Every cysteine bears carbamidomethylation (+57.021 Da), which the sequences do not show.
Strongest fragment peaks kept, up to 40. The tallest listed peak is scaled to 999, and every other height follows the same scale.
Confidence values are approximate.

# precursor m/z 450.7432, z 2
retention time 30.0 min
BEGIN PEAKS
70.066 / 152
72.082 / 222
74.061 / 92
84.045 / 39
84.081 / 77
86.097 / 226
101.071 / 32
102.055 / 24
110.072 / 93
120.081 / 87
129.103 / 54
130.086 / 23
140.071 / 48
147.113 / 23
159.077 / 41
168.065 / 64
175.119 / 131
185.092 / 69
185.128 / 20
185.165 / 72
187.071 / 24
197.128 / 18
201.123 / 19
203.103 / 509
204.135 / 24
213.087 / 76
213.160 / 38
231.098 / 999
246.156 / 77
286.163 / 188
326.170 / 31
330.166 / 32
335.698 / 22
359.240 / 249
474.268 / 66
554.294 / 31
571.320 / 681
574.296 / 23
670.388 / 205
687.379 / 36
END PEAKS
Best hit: TEVPDIAR [99%]
PTMs: none | Monoisotopic mass: 899.4712 Da | Error: +0.7 ppm | Bond coverage: 6 of 7 | Organism: Myxococcus xanthus | Measured neutral mass: 899.472 Da
What each peak is:
mz,ion
70.066,P immonium
72.082,V immonium
74.061,a1
84.045,E-H2O immonium
86.097,L/I immonium
102.055,E immonium
175.119,y1
185.128,int IA
197.128,int VP
203.103,a2
213.087,b2-H2O
231.098,b2
246.156,y2
286.163,y5^2+
326.170,int EVP
330.166,b3
335.698,y6^2+
359.240,y3
474.268,y4
554.294,y5-NH3
571.320,y5
670.388,y6

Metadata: The sample was taken from Myxococcus xanthus DK 1622. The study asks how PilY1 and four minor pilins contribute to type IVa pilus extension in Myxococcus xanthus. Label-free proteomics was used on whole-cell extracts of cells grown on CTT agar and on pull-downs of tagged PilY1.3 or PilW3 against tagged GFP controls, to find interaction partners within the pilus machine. Sample conditions: strain: DK1622 derivative. Peptides were produced with trypsin as the protease. The instrument was Q Exactive.